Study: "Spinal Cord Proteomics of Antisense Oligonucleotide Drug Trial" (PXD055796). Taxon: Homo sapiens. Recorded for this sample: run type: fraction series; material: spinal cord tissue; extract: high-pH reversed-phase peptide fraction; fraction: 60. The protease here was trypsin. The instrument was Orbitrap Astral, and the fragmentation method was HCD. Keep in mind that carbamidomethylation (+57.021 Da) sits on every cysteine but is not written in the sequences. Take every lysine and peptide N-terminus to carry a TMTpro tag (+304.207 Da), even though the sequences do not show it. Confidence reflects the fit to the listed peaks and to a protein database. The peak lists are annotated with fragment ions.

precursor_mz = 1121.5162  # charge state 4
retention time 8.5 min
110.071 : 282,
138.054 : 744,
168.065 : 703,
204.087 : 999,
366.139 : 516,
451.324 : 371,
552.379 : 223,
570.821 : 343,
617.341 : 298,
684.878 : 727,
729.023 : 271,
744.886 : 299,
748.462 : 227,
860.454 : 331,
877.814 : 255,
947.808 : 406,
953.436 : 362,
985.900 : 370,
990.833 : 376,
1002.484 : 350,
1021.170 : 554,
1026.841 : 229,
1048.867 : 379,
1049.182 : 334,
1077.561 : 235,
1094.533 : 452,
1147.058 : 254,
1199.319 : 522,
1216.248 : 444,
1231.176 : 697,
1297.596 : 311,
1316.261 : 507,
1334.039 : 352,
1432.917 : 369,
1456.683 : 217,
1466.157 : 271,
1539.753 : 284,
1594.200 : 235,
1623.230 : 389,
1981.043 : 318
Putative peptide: unknown
Measured neutral mass: 4482.036 Da